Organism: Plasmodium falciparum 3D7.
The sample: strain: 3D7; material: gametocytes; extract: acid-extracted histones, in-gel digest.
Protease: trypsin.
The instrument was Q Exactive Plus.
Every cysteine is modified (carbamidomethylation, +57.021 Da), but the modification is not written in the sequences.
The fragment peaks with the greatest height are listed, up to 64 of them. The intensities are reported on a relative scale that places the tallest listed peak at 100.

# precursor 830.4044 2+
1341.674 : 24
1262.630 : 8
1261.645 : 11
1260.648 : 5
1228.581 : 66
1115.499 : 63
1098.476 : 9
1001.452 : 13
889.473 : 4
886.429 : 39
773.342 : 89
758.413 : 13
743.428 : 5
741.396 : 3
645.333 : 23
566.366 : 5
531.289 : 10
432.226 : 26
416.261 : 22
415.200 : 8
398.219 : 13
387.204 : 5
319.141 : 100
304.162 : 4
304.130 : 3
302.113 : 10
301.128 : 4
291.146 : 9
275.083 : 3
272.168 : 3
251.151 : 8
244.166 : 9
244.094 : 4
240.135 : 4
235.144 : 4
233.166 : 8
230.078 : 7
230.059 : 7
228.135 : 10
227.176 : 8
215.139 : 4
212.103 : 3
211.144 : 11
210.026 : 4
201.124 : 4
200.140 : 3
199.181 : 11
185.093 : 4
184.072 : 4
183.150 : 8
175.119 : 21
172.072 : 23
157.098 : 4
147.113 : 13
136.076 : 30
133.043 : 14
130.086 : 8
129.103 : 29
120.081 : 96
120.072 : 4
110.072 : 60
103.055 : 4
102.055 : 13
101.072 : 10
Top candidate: NGFIINDIPNEEER, probability 99%
Calculated monoisotopic mass: 1658.7900 Da
Precursor mass error: +2.5 ppm
Share of listed intensity explained: 65%
Protein's organism: Plasmodium falciparum
Precursor neutral mass: 1658.794 Da
Residues the ladder does not order: N1-G2, P9-E12
Fragment annotation: E immonium (102.055), F immonium (120.081), b(2) (172.072), y(1) (175.119), IP-CO internal (183.150), II-CO internal (199.181), IN-CO internal (200.140), IP internal (211.144), PN internal (212.103), II internal (227.176), IN internal (228.135), ND internal (230.078), NE internal (244.094), a(3) (291.146), b(3)-H2O (301.128), b(3)-NH3 (302.113), y(2) (304.162), b(3) (319.141), b(4)-NH3 (415.200), b(4) (432.226), y(6) (773.342), y(7) (886.429), y(8) (1001.452), y(9)-NH3 (1098.476), y(9) (1115.499), y(10) (1228.581), y(11) (1341.674)